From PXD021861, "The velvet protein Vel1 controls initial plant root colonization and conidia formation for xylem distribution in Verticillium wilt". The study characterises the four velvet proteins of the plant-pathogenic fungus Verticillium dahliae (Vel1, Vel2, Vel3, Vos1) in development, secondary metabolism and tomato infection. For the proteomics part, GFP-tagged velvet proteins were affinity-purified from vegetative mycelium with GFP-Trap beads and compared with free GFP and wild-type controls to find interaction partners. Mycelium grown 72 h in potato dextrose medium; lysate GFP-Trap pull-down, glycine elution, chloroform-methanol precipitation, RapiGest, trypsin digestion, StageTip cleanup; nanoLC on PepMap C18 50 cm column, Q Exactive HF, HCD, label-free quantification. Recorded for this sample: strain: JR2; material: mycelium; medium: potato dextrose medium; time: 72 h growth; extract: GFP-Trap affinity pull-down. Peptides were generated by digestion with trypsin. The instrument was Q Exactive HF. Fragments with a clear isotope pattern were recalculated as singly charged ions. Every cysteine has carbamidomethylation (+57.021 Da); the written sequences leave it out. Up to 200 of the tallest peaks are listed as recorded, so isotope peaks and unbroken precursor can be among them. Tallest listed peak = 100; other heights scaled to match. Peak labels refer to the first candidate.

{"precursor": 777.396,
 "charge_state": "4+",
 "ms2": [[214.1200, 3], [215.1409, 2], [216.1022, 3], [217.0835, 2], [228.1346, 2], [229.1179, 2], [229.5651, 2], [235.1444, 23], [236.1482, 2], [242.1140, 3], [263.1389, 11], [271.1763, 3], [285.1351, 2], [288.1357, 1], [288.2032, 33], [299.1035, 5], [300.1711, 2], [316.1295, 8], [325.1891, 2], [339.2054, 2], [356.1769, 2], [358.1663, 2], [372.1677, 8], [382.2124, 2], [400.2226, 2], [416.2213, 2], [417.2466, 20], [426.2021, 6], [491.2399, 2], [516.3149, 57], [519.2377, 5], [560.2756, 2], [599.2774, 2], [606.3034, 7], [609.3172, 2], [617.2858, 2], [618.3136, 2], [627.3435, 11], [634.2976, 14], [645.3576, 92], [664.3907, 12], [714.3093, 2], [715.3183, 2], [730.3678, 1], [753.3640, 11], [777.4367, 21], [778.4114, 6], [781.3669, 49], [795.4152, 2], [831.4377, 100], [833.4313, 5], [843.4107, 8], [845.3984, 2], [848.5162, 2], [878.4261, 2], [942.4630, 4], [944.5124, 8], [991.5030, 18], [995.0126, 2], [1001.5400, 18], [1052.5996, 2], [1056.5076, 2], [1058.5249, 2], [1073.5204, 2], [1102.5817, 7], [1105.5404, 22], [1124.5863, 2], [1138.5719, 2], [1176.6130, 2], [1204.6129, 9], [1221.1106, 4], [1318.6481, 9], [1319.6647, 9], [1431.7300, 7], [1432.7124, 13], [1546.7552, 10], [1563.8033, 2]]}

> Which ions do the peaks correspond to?
  288.2032 y2 +IR
  417.2466 y3 +E
  516.3149 y4 +V
  645.3576 y5 +E
  831.4377 y6 +W
  416.2213 y6^2
  944.5124 y7 +L
  1001.5400 y8 +G
  1102.5817 y9 +T
  1432.7124 y12 +NSE
  1058.5249 y18^2
  263.1389 b2 +YV
  426.2021 b3 +Y
  634.2976 b5 +AH
  781.3669 b6 +F
  878.4261 b7 +P
  991.5030 b8 +I
  1105.5404 b9 +N
  1204.6129 b10 +V
  1318.6481 b11 +N
  1431.7300 b12 +L
  1546.7552 b13 +D
  1138.5719 b20^2
  271.1763 y2-NH3
  400.2226 y3-NH3
  627.3435 y5-H2O
  1073.5204 b19-NH3^2
  235.1444 a2
  606.3034 a5
  1176.6130 a10
  214.1200 int NV
  217.0835 int SE
  228.1346 int IN
  229.1179 int LD
  285.1351 int HF
  288.1357 int WE-CO
  300.1711 int LW
  316.1295 int WE
  325.1891 int PIN
  372.1677 int YAH
  519.2377 int YAHF
  236.1482 a2 isotope

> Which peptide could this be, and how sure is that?
YVYAHFPINVNLDKNSETGLWEVEIR (prob. 99%)

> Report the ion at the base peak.
At m/z 831.4377 the ion is y6, which denotes the last 6 residues (WEVEIR), charge 1+.

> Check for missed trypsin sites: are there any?
1 skipped, after K14.